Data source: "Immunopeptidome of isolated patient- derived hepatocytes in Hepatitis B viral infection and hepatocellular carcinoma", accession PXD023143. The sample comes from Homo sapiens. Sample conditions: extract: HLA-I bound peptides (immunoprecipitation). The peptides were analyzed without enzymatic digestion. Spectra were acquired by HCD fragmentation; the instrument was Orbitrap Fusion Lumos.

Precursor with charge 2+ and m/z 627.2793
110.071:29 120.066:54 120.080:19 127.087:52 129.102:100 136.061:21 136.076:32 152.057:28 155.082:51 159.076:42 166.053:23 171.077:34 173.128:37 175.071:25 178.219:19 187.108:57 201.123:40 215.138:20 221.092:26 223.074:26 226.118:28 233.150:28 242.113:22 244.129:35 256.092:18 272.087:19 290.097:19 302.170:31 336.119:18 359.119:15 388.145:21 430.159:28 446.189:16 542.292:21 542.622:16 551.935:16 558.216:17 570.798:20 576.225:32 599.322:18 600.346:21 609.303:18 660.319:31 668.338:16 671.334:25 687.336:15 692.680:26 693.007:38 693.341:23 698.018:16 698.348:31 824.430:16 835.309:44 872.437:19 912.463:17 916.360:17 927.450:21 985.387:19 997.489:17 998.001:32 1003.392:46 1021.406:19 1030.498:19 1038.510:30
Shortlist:
1. SSDSAQGSDVSLT, probability 0.99
Molecular formula: C48H80N14O25 | Error: +1.7 ppm | Taxon: Homo sapiens | Order taken from the database: S4-Q6, G7-D9, V10-S11
Assignments: 120.066 -> y1, 175.071 -> b2, 215.138 -> y2-H2O, 233.150 -> y2, 272.087 -> b3-H2O, 290.097 -> b3, 302.170 -> y3-H2O, 359.119 -> b4-H2O, 388.145 -> internal-QGSD, 430.159 -> b5-H2O, 558.216 -> b6-H2O, 576.225 -> b6, 660.319 -> y7-H2O, 835.309 -> b9, 916.360 -> b10-H2O, 1003.392 -> b11-H2O, 1021.406 -> b11